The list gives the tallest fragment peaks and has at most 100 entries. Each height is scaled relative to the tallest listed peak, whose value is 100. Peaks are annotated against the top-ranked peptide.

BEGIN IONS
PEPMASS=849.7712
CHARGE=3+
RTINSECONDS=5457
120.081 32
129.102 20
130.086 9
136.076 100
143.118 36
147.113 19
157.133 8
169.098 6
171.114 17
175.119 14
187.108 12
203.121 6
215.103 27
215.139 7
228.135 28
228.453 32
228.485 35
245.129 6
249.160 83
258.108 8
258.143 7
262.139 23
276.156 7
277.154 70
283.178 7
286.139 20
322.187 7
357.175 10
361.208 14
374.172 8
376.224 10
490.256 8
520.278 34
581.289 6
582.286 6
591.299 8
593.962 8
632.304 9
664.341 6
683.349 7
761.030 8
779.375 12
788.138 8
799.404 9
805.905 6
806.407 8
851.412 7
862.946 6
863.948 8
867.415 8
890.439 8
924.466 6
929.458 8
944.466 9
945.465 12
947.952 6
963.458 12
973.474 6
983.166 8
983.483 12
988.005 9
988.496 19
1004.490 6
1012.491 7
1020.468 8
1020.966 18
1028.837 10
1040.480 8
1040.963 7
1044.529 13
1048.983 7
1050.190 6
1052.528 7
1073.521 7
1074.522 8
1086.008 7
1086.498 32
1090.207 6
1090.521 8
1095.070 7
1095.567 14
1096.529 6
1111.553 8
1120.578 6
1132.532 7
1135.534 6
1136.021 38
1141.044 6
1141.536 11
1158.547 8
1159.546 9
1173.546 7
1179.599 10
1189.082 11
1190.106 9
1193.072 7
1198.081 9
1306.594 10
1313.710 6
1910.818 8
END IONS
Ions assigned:
- y(1), 147.11
- y(2), 276.16
- y(4), 520.28
- y(5), 683.35
- y(10), 1179.60
- y(13)^2+, 806.41
- y(14)^2+, 862.95
- y(16)^2+, 988.01
- y(17)^2+, 1044.53
- y(18)^2+, 1095.07
- y(20)^2+, 1189.08
- b(2), 171.11
- b(3), 228.14
- y(1)-H2O, 129.10
- y(1)-NH3, 130.09
- y(2)-H2O, 258.14
- y(6)-H2O, 779.38
- b(17)-NH3^2+, 924.47
- a(2), 143.12
- int. PFE, 374.17
- imm. F, 120.08
- imm. Y, 136.08
- y(18)^2+ isotope, 1095.57
Match: GLGMTLSYLFREPATINYPFEK (prob. 0.99)
Mods: none; Formula: C119H179N27O33S; Error: +1.5 ppm; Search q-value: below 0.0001; Protein match: NADH dehydrogenase [ubiquinone] iron-sulfur protein 8, mitochondrial (NDUFS8, O00217); Species: Homo sapiens
Further peaks fit a co-eluting peptide: YLVMDEADRILNMDFETEVDK/3 at m/z 849.40, with y(2) 262.14, b(2) 277.15, y(3) 361.21, b(3) 376.22, y(5) 591.30, y(7) 867.42

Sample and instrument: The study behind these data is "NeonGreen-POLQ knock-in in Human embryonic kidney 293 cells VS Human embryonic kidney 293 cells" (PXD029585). Sample species: Homo sapiens. Sample conditions: strain: HEK-293T; material: nuclear extract; extract: mNeonGreen-Trap immunoprecipitation. Proteolysis was carried out with trypsin. Instrument: Orbitrap Exploris 480 (fragmentation by HCD).